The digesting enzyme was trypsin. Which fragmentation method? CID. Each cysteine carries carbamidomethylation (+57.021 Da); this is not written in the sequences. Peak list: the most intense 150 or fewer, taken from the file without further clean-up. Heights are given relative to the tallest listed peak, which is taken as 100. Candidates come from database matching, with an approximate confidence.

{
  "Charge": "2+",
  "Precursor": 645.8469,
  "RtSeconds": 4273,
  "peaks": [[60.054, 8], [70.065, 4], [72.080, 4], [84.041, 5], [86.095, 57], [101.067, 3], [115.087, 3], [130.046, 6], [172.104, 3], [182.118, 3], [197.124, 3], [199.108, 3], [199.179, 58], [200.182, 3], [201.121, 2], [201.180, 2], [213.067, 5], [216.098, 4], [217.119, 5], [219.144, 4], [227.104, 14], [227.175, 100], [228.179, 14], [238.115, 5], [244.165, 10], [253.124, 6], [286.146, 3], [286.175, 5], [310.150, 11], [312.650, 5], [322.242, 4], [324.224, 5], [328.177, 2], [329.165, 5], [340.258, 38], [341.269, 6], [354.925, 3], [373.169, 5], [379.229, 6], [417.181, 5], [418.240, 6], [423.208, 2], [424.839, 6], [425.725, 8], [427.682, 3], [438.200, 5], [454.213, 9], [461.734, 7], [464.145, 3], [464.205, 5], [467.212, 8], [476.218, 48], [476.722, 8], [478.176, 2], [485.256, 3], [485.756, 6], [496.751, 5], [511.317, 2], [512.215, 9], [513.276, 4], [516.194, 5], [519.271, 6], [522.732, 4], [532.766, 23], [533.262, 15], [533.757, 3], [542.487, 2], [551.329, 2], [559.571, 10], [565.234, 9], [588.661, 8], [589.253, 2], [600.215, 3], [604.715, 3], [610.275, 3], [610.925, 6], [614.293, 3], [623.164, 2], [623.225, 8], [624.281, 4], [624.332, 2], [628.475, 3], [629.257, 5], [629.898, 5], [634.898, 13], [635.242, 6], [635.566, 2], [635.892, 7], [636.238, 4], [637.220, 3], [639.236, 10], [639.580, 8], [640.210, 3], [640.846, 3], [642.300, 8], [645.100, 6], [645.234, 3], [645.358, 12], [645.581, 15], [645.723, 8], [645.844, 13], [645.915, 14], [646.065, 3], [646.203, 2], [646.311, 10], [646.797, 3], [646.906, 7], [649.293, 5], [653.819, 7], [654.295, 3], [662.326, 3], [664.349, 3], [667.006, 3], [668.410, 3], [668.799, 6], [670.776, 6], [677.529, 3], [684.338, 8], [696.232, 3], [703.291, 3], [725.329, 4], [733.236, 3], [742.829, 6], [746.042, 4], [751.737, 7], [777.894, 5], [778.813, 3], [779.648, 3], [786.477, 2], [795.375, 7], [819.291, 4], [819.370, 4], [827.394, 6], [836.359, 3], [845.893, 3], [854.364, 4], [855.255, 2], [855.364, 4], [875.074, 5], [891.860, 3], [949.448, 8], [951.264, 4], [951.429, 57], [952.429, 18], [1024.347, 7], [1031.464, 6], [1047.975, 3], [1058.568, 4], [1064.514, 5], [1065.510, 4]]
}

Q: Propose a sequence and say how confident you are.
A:
  ILLPETWQGHP, 99%

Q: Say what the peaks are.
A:
immonium P: 70.065
immonium L/I: 86.095
int PE-CO: 199.108
a2: 199.179
a2 iso1: 200.182
int PE: 227.104
b2: 227.175
b2 iso1: 228.179
y2: 253.124
y3: 310.150
y5(2+): 312.650
b3-H2O: 322.242
b3: 340.258
y8-H2O(2+): 467.212
y8(2+): 476.218
y8(2+) iso1: 476.722
y9(2+): 532.766
y5: 624.281
prec(2+): 645.844
y6: 725.329
y7-H2O: 836.359
y7: 854.364
y7 iso1: 855.364
y8: 951.429
y8 iso1: 952.429
y9: 1064.514
y9 iso1: 1065.510

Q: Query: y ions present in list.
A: y2, y3, y5, y6, y7, y8 and y9.

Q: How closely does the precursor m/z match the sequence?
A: Error +1.9 ppm vs. calculated m/z 645.8457.

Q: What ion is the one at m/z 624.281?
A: Ion y5 is the peak at m/z 624.281: the last 5 residues (WQGHP), charge 1+.